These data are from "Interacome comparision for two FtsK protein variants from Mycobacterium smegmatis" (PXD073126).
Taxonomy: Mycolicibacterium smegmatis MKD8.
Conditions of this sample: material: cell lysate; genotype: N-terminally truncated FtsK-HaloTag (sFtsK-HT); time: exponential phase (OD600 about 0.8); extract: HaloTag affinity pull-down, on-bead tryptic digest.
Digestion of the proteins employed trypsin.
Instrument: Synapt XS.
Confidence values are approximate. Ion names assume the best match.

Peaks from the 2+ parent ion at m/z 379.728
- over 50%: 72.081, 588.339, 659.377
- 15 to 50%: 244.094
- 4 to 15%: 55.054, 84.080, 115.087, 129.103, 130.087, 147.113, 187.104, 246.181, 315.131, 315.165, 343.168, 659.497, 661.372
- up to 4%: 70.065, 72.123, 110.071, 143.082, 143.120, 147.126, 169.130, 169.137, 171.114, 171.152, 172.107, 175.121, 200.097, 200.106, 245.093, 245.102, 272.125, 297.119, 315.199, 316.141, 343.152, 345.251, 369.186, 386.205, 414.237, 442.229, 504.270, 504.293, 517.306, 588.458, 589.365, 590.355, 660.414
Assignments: 72.081 Imm-V | 84.080 Imm-K-NH3 | 115.087 AA-CO internal | 129.103 y1-H2O | 130.087 y1-NH3 | 143.082 AA internal | 143.120 a2 | 147.113 y1 | 171.114 b2 | 200.106 AAG internal | 244.094 AGD internal | 246.181 y2 | 272.125 GDV internal | 315.131 AAGD internal | 345.251 y3 | 517.306 y5 | 588.339 y6 | 659.377 y7
Peptide call: VAAGDVVK
Match confidence: near certain
Theoretical neutral mass: 757.4334 Da; Backbone bonds with an ion: 6 of 7; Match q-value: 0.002; Source protein: Large ribosomal subunit protein bL21 (rplU, A0R151); Protein's organism: Mycolicibacterium smegmatis